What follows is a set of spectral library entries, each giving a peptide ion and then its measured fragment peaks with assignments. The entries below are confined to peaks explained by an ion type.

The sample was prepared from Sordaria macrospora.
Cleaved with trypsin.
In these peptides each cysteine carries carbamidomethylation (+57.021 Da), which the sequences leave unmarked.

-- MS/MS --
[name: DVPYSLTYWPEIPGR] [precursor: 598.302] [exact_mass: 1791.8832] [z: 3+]
MZ	height	Ion
1318.661	2	y(11)
1118.576	1	y(9)
1017.508	6	y(8)
854.451	9	y(7)
725.347	3	internal-PYSLTY
668.373	100	y(6)
571.321	12	y(5)
526.268	1	internal-WPEI
447.224	1	internal-VPYS
442.277	18	y(4)
350.148	1	internal-YW
348.156	7	internal-PYS
340.186	3	internal-PEI
330.145	7	internal-PYS-H2O
329.193	21	y(3)
312.166	5	y(3)-NH3
284.161	1	a(3)
261.124	7	internal-PY
233.128	10	internal-PY-CO
227.103	9	internal-PE
215.102	4	b(2)
199.108	3	internal-PE-CO
187.108	31	a(2)
175.119	3	y(1)
159.092	45	imm. W
136.076	7	imm. Y
Certainty: 99%